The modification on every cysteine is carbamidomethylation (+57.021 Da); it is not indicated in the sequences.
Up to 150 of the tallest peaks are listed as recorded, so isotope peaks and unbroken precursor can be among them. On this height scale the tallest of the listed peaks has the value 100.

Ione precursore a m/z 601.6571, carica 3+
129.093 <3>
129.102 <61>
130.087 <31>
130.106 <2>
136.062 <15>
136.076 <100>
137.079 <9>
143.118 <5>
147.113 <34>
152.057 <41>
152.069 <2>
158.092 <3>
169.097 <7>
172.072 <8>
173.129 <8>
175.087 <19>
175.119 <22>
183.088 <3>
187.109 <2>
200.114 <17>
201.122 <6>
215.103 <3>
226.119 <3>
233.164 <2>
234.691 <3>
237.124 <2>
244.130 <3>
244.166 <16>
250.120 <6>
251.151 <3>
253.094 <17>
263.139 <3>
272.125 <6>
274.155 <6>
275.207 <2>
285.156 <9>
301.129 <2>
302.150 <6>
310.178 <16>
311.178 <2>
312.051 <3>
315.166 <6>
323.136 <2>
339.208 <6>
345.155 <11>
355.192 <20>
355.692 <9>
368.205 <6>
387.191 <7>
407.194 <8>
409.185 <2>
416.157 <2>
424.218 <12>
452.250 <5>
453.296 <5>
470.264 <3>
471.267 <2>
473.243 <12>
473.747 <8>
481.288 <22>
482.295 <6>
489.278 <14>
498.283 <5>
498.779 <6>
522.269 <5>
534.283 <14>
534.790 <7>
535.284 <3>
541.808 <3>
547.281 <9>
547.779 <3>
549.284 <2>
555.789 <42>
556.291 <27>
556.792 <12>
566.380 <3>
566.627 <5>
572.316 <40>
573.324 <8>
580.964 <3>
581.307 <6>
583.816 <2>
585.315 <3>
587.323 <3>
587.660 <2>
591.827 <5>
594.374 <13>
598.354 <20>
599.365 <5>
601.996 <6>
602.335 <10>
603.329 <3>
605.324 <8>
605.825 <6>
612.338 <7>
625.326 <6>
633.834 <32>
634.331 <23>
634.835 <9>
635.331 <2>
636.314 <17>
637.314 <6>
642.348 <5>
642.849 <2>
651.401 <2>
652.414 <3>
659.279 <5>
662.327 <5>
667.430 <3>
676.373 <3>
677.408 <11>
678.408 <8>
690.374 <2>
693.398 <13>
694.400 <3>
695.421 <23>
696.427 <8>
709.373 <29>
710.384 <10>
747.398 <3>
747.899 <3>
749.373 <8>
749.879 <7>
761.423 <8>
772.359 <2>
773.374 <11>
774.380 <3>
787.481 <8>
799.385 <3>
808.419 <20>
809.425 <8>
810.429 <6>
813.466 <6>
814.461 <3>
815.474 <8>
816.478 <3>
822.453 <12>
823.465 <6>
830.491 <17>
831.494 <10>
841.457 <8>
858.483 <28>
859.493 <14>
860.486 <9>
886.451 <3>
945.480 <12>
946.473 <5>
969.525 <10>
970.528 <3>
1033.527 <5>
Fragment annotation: Y immonium 136.076, y1-H2O 129.102, b9 2+ 555.789, y1 147.113, b11 2+ 633.834, y1-NH3 130.087, y12-H2O 2+ 709.373, b7 858.483, b9 2+ 13C 556.291, b11 2+ 13C 634.331, b6 695.421, b4 481.288, y7 808.419, a7 830.491, int HD 253.094, b1 200.114, y2 310.178, b7 13C 859.493, y6 693.398, b5 594.374, y8 2+ 473.243, y8 945.480, y3 424.218, b9 2+ 13C2 556.792, b6-H2O 677.408, a7 13C 831.494, b9-NH3 2+ 547.281, b11 2+ 13C2 634.835, Y immonium 13C 137.079, int GLN 285.156, b10 2+ 605.324, y7 13C 809.425, y8 2+ 13C 473.747, b6 13C 696.427, b6-H2O 13C 678.408, y3-NH3 407.194, b7-NH3 841.457, int PA 169.097, b3 368.205, b4 13C 482.295, b11-NH3 2+ 625.326, b10 2+ 13C 605.825, y7 13C2 810.429, b6-H2O 2+ 339.208, int DVG 272.125, a4 453.296, y6 13C 694.400, b13 2+ 13C 747.899, b9-NH3 2+ 13C 547.779, a5 566.380, a6 667.430, b13 2+ 747.398, int DV 215.103, y6-NH3 676.373, int HDVG 409.185, int DV-CO 187.109, b12 2+ 690.374, int YHD 416.157, int YH 301.129, y2 13C 311.178, b11 2+ 13C3 635.331, y1-H2O 13C 130.106
Peptide call: (+43.01)-RPAILTYHDVGLNYK, very strong, 99%
Mods: carbamylation on the N-terminus; Molecular formula: C82H127N23O23; Error: +1.1 ppm; Matched intensity: 57%; Bond coverage: 13 of 14; Measured neutral mass: 1801.949 Da; Residues whose order the peaks leave open: P2-A3

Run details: The material is from Homo sapiens. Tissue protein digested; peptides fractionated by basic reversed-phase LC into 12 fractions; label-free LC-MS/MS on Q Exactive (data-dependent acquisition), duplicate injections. Recorded for this sample: material: lung tissue; clinical group: adjacent non-tumor lung; method: label-free LC-MS/MS, Q Exactive, basic reversed-phase fractionation; fraction: bRPLC fraction 05. The peptides result from digestion with trypsin. Fragmentation used: HCD.